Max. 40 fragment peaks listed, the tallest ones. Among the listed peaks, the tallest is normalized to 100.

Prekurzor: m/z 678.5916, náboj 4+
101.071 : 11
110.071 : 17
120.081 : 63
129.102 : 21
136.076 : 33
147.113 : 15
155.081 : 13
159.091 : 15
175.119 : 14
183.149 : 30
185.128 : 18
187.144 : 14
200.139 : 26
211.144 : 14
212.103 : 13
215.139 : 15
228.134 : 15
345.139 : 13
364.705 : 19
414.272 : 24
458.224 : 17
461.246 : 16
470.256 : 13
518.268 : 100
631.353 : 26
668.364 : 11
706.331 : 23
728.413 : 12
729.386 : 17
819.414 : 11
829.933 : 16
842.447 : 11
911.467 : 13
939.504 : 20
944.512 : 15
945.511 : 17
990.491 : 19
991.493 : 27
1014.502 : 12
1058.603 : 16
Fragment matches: {"y1": 175.119, "y4": 461.246, "y5": 518.268, "y6": 631.353, "y7": 728.413, "y7 2+": 364.705, "y9": 842.447, "y10": 939.504, "y10 2+": 470.256, "b2": 215.139, "b5": 458.224, "b7": 668.364, "a2": 187.144, "int. PG": 155.081, "int. PI-CO": 183.149, "int. PI": 211.144, "int. PGG": 212.103, "int. IGG": 228.134, "int. TGAD": 345.139, "Imm-Q": 101.071, "Imm-H": 110.071, "Imm-F": 120.081}
Candidates, best first:
  ITGADPIFIDADFHSTAPGGPIGGQTR: 0.90
Mods: none
Matched intensity: 59%
Cleavages seen: 10 of 26
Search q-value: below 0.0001
Protein match: Surfeit locus protein 1 (Surf1, P09925)
Location: 244-270
Stretches of unproven order: I1-T2, G3-D5, P6-I7, F8-A17, G24-T26

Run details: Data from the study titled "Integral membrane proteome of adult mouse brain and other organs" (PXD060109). Species of origin: Mus musculus. The protein sample was treated with trypsin for digestion.